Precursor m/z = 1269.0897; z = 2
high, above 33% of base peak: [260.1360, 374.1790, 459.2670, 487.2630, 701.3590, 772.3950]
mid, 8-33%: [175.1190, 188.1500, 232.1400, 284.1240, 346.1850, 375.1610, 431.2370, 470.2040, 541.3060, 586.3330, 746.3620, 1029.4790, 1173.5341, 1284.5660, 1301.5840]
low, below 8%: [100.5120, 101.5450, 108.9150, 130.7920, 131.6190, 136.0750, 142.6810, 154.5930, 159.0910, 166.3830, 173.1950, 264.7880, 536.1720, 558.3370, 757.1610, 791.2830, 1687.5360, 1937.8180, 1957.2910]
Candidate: (+144.10)-DNLVDAYSVDQGSPGEWEAQGR
Match confidence: 99%
Other candidates: none in contention
Monoisotopic mass: 2536.1588 Da; Error: +2.4 ppm; Share of listed intensity explained: 84%; From protein: Sulfhydryl oxidase 2 (Qsox2, Q3TMX7); Position in protein: 559-580; Organism: Mus musculus; Measured neutral mass: 2536.165 Da; Residues the ladder does not order: Y7-D10, G12-S13, P14-E16, W17-E18, A19-Q20
Peak assignments: 136.0750 (imm Y); 159.0910 (imm W); 175.1190 (y1); 232.1400 (y2); 260.1360 (b1); 284.1240 (internal PGE); 346.1850 (a2); 374.1790 (b2); 431.2370 (y4); 459.2670 (a3); 470.2040 (internal PGEW); 487.2630 (b3); 558.3370 (a4); 586.3330 (b4); 701.3590 (b5); 746.3620 (y6); 772.3950 (b6); 1029.4790 (y9); 1173.5341 (y11); 1284.5660 (y12-NH3); 1301.5840 (y12)

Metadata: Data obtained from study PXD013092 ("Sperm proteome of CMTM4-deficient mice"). The sample material stems from Mus musculus. Experimental condition: material: sperm; itraq mix: Cmtm4 knockout and wild type. Proteins were cut into peptides with trypsin. Run on Q Exactive.